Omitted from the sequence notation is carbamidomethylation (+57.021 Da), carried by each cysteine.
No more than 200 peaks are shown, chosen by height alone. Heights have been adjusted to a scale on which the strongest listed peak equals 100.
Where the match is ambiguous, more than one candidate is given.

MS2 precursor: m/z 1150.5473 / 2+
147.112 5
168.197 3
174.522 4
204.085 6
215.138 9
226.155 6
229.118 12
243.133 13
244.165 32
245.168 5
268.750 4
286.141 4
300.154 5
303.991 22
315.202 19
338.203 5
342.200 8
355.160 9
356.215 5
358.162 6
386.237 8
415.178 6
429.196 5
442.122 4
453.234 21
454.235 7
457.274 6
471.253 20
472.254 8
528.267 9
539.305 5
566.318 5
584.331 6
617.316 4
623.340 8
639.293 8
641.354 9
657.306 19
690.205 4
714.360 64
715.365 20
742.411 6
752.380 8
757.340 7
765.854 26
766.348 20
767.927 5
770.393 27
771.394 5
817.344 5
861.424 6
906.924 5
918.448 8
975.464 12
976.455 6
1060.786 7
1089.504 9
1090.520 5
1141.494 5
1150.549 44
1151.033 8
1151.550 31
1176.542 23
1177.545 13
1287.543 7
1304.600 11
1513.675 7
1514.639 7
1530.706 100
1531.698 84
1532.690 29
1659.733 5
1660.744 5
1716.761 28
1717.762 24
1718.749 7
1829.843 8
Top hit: ELLDLGEPEQSNGGFPCAAAPK
Match confidence: 0.99
Modified residues: only the fixed ones; Source protein: Endophilin-A2 (SH3GL1, Q2KJA1); Location: 261-282
Peak assignments:
y1	147.112
y2	244.165
y3	315.202
y4	386.237
y5	457.274
y6	617.316
y7	714.360
y8	861.424
y9	918.448
y10	975.464
y11	1089.504
y12	1176.542
y13	1304.600
y15	1530.706
y15²⁺	765.854
y16	1659.733
y17	1716.761
y18	1829.843
b2	243.133
b3	356.215
b4	471.253
b5	584.331
b6	641.354
b7	770.393
y2-H2O	226.155
y15-NH3	1513.675
y15-NH3²⁺	757.340
y18-NH3²⁺	906.924
b3-H2O	338.203
b4-H2O	453.234
b5-H2O	566.318
b6-H2O	623.340
b7-H2O	752.380
a2	215.138
prec²⁺	1150.549
int. LD	229.118
int. DLG	286.141
int. LGE	300.154
int. LLD	342.200
int. PEQ	355.160
int. DLGE	415.178
y2 iso1	245.168
b4-H2O iso1	454.235
b4 iso1	472.254
y7 iso1	715.365
y15²⁺ iso1	766.348
b7 iso1	771.394
y12 iso1	1177.545
y15 iso1	1531.698
y15 iso2	1532.690
y16 iso1	1660.744
y17 iso1	1717.762

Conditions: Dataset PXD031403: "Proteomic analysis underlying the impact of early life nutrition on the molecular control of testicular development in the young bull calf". Source organism: Bos taurus. The sample: material: testes parenchyma. The digest was prepared with trypsin. The spectra come from Q Exactive, and fragmentation was by HCD.